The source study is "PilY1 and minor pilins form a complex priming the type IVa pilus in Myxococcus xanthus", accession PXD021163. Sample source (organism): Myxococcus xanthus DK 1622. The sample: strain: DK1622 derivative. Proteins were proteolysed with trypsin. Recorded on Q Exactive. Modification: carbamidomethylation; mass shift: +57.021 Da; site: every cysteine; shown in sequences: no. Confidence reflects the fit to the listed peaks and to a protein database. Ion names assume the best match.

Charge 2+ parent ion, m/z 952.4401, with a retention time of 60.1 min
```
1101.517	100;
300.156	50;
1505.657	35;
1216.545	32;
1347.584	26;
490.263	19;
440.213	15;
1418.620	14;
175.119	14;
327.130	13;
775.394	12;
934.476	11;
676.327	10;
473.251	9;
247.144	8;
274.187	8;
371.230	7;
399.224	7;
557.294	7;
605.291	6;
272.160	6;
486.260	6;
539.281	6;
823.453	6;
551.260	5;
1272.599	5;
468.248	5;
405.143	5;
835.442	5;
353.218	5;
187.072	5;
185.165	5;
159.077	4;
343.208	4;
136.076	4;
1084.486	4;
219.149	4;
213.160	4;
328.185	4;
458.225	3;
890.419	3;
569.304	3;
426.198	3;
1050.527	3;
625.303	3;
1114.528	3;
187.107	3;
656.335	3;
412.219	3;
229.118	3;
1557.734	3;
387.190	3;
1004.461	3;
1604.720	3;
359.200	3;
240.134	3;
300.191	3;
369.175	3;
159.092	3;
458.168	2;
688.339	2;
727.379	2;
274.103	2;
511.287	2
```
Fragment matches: 175.119 -> y1 | 274.187 -> y2 | 490.263 -> y4 | 605.291 -> y5 | 676.327 -> y6 | 775.394 -> y7 | 890.419 -> y8 | 1004.461 -> y9 | 1101.517 -> y10 | 551.260 -> y10^2+ | 1216.545 -> y11 | 1347.584 -> y12 | 1418.620 -> y13 | 1505.657 -> y14 | 1604.720 -> y15 | 187.072 -> b2 | 300.156 -> b3 | 399.224 -> b4 | 486.260 -> b5 | 557.294 -> b6 | 688.339 -> b7 | 1084.486 -> y10-17 | 468.248 -> b5-18 | 539.281 -> b6-18 | 159.077 -> a2 | 272.160 -> a3 | 371.230 -> a4 | 185.165 -> internal LV-28 | 187.107 -> internal VS | 213.160 -> internal LV | 229.118 -> internal DL | 274.103 -> internal ADS | 300.191 -> internal LVS | 327.130 -> internal DPN | 328.185 -> internal DLV | 405.143 -> internal SAMD | 426.198 -> internal PNDV | 458.168 -> internal MDPN
Suggested sequence: ADLVSAMDPNDVADSEVR - 99%
Modified residues: none
Elemental formula: C77H126N22O32S
Precursor error: +1.4 ppm
Explained intensity: 79%
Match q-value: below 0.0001